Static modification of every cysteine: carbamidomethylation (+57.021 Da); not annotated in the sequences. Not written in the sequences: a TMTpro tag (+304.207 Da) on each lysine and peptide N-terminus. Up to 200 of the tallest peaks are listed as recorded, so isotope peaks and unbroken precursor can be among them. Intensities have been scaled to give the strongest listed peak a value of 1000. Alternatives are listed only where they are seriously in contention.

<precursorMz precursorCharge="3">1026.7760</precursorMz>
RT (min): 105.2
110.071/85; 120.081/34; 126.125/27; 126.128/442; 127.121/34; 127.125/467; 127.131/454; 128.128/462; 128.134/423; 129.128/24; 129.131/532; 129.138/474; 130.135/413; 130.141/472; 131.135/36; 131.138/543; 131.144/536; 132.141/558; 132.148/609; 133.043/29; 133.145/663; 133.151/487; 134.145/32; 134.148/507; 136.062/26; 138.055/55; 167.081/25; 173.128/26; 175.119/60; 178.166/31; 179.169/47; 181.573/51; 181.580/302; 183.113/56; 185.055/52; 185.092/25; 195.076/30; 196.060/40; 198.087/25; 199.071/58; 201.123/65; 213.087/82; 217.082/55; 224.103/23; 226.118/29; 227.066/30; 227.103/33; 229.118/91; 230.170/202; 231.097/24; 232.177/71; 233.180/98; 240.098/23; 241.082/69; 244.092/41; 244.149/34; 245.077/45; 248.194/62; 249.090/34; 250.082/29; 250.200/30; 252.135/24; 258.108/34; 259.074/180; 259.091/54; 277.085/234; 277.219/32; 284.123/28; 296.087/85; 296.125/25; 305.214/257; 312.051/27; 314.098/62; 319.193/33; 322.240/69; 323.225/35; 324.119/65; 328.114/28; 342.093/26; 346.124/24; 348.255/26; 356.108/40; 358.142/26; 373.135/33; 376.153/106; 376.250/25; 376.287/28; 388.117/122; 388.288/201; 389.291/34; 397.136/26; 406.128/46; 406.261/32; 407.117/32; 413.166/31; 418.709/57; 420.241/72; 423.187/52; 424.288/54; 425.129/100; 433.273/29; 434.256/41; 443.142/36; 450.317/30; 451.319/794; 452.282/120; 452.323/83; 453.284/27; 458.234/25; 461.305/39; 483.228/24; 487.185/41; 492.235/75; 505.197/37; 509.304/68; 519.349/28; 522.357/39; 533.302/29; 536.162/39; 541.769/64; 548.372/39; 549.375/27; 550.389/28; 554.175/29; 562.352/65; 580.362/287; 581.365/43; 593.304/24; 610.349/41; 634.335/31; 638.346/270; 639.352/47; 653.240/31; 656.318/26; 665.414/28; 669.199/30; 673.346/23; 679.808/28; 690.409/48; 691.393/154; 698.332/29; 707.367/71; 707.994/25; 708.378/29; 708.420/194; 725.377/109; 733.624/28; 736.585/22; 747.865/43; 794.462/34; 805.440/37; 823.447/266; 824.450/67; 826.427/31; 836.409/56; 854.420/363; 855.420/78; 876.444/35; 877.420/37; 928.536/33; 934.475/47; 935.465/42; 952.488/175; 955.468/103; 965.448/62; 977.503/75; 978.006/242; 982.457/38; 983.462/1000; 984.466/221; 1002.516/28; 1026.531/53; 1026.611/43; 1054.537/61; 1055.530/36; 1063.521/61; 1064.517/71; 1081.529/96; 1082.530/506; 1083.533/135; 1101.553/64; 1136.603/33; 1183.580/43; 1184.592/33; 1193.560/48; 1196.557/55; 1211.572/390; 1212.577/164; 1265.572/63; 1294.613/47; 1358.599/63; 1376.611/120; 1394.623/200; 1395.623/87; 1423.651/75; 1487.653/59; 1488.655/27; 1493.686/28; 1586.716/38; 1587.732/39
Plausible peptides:
  FGESEEVEM(+15.99)EVES(+79.97)DEEDQEK [0.99]
Mods: oxidation on M9 and phosphorylation on S13
Chemical formula: C112[13C]14H195N24[15N]4O56PS
Calculated mass: 3077.3081 Da
Error: -0.6 ppm
Bond coverage: 18 of 19
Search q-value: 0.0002
From protein: Splicing factor 3A subunit 1 (Sf3a1, Q8K4Z5)
Residues: 317-336
Precursor neutral mass: 3077.306 Da
Order taken from the database: E12-S13
Labelled peaks: 120.081 (imm(F)), 126.125 (reporter), 126.128 (reporter), 127.121 (reporter), 127.125 (reporter), 127.131 (reporter), 128.128 (reporter), 128.134 (reporter), 129.128 (reporter), 129.131 (reporter), 129.138 (reporter), 130.135 (reporter), 130.141 (reporter), 131.135 (reporter), 131.138 (reporter), 131.144 (reporter), 132.141 (reporter), 132.148 (reporter), 133.145 (reporter), 133.151 (reporter), 134.145 (reporter), 134.148 (reporter), 199.071 (int(ES-H2O)), 201.123 (int(EV-CO)), 217.082 (int(ES)), 227.066 (int(DE-H2O)), 229.118 (int(EV)), 231.097 (int(EE-CO)), 240.098 (int(QE-H2O)), 241.082 (int(EE-H2O)), 244.092 (int(DQ)), 245.077 (int(DE)), 249.090 (int(EM(+15.99)-CO)), 258.108 (int(QE)), 259.074 (int(EM(+15.99)-H2O)), 259.091 (int(EE)), 277.085 (int(EM(+15.99))), 305.214 (cleaved tag), 328.114 (int(ESE-H2O)), 346.124 (int(ESE)), 358.142 (int(VEM(+15.99)-H2O)), 373.135 (int(EDQ)), 376.153 (int(VEM(+15.99))), 388.117 (int(EM(+15.99)E-H2O)), 406.128 (int(EM(+15.99)E)), 424.288 (a1), 451.319 (y1), 452.282 (b1), 452.323 (y1 isotope), 453.284 (b1 isotope), 505.197 (int(EVEM(+15.99))), 509.304 (b2), 562.352 (y2-H2O), 580.362 (y2), 581.365 (y2 isotope), 610.349 (a3), 638.346 (b3), 639.352 (b3 isotope), 690.409 (y3-H2O), 691.393 (y3-NH3), 707.367 (b4-H2O), 708.420 (y3), 725.377 (b4), 805.440 (y4-H2O), 823.447 (y4), 824.450 (y4 isotope), 826.427 (a5), 836.409 (b5-H2O), 854.420 (b5), 855.420 (b5 isotope), 934.475 (y5-H2O), 935.465 (y5-NH3), 952.488 (y5), 955.468 (a6), 965.448 (b6-H2O), 983.462 (b6), 984.466 (b6 isotope), 1054.537 (a7), 1063.521 (y6-H2O), 1064.517 (b7-H2O), 1081.529 (y6), 1082.530 (b7), 1083.533 (b7 isotope), 1183.580 (a8), 1184.592 (a8 isotope), 1193.560 (b8-H2O), 1196.557 (y7), 1211.572 (b8), 1212.577 (b8 isotope), 1265.572 (y8-H3PO4), 1294.613 (b9-CH4SO), 1358.599 (b9), 1394.623 (y9-H3PO4), 1395.623 (y9-H3PO4 isotope), 1423.651 (b10-CH4SO), 1487.653 (b10), 1488.655 (b10 isotope), 1493.686 (y10-H3PO4), 1586.716 (b11), 1587.732 (b11 isotope)

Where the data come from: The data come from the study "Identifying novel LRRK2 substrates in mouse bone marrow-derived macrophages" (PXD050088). This sample is of Mus musculus origin. Sample conditions: material: bone marrow-derived macrophages. The peptides come from proteins digested with trypsin. Acquisition details: instrument Orbitrap Eclipse, fragmentation HCD.